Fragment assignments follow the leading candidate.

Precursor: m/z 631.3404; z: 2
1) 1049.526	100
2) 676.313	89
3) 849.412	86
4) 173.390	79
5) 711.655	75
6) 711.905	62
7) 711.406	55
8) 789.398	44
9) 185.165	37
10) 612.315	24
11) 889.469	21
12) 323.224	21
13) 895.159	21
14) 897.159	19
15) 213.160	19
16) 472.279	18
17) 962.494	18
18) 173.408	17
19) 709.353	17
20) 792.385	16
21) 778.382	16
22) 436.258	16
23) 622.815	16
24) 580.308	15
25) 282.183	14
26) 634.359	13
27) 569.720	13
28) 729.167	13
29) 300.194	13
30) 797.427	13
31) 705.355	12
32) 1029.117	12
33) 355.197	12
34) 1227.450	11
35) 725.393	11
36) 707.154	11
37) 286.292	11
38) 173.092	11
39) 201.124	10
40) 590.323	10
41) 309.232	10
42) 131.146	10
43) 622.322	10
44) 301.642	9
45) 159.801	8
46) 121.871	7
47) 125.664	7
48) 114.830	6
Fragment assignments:
185.165	a2+
213.160	b2+
282.183	b3-H2O+
300.194	b3+
590.323	y6+
705.355	y7+
792.385	y8+
849.412	y9+
962.494	y10+
1049.526	y11+
Peptide call: LVSLGSDTGGSIR (prob. 99%)
Calculated mass: 1260.6674 Da
Explained intensity: 28%
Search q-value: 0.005
Organism: Ferrimicrobium acidiphilum
Neutral mass: 1260.666 Da
Cleavage: one end was not made by the enzyme

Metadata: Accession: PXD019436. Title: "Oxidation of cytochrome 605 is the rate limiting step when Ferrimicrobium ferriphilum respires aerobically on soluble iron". The sample was sourced from Ferrimicrobium acidiphilum DSM 19497. Experimental condition: run type: fraction series; strain: DSM 19497; material: cells; fraction: basic reverse phase fraction 10. The digest was prepared with trypsin. MS instrument: Orbitrap Fusion | fragmentation: HCD.